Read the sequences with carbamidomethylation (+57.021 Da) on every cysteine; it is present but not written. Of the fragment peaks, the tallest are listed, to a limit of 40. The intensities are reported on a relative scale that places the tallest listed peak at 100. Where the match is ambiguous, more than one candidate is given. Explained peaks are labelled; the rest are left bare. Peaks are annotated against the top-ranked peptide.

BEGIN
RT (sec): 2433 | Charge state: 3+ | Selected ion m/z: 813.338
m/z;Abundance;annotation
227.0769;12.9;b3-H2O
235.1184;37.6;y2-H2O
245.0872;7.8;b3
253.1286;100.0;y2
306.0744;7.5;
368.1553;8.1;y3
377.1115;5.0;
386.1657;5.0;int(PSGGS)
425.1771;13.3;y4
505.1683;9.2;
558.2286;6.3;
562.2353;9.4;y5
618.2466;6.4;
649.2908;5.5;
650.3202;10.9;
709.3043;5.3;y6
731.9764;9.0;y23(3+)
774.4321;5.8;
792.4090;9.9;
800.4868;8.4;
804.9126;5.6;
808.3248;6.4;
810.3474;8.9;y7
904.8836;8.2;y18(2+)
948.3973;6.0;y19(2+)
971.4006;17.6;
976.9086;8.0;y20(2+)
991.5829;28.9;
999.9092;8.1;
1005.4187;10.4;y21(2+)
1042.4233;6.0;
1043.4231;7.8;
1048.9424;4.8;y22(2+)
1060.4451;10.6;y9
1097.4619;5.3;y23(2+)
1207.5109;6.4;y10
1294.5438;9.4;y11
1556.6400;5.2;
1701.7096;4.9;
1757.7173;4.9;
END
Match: (carb)-GSGPSGGSGGGANGTSFSYTFHGDPH - very strong
Formula: C102H140N32O39
Calculated monoisotopic mass: 2436.9955 Da
Matched intensity: 63%
Bond coverage: 15 of 25
Protein match: DnaJ homolog subfamily B member 1 (DNAJB1, P25685)
Precursor neutral mass: 2436.992 Da
Residues the ladder does not order: G1-G3, G9-T15, S18-Y19, P25-H26

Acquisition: Organism: Homo sapiens. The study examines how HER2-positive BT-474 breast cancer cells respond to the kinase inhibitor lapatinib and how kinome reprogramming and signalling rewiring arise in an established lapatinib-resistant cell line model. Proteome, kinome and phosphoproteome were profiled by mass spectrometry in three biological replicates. Experimental condition: strain: BT-474; material: cultured breast cancer cells; extract: full proteome, hydrophilic strong anion exchange fractionation; fraction: 12. Fragmentation technique: HCD.